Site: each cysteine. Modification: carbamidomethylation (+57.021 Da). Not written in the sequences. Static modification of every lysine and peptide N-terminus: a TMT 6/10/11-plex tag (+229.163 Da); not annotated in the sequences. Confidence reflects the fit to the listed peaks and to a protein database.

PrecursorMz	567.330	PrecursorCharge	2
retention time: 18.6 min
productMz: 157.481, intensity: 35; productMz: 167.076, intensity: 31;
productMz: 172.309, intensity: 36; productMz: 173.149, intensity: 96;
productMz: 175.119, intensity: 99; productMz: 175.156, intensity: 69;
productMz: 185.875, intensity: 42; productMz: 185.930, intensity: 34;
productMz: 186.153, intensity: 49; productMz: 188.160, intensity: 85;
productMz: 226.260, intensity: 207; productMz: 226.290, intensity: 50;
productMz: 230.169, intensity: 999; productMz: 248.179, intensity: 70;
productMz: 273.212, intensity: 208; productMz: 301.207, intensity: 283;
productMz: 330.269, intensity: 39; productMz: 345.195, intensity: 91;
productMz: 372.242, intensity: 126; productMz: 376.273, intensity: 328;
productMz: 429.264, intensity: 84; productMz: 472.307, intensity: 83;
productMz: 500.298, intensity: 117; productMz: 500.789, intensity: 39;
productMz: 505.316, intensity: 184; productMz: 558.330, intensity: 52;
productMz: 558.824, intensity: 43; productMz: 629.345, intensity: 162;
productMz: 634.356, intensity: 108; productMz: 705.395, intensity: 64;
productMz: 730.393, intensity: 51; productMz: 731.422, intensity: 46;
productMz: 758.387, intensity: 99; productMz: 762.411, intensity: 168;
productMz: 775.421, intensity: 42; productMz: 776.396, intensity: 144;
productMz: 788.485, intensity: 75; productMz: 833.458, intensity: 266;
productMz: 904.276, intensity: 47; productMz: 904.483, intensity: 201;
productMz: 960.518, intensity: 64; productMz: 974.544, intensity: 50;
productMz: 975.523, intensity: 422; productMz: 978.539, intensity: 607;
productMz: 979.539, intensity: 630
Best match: AAGAEEK 99%
Mods: only the fixed ones
Theoretical neutral mass: 1132.6494 Da
Matched intensity: 50%
Cleavages seen: 6 of 6
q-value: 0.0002
Protein: E3 SUMO-protein ligase CBX4 (CBX4, O00257)
Residues: 313-319
Measured neutral mass: 1132.645 Da
Order taken from the database: none
Explained peaks: 230.169 [intact tag], 376.273 [y1+], 301.207 [b1+], 833.458 [y6+], 273.212 [a1+], 505.316 [y2+], 762.411 [y5+], 629.345 [b5+], 372.242 [b2+], 500.298 [b4+], 634.356 [y3+], 758.387 [b6+], 429.264 [b3+], 472.307 [a4+], 705.395 [y4+], 558.330 [precursor-H2O++], 730.393 [a6+], 558.824 [precursor-NH3++]

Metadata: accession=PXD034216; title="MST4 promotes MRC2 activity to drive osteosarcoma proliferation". In terms of species, the sample is from Homo sapiens. Proteolysis was carried out with trypsin. Acquisition details: instrument Orbitrap Fusion, fragmentation HCD.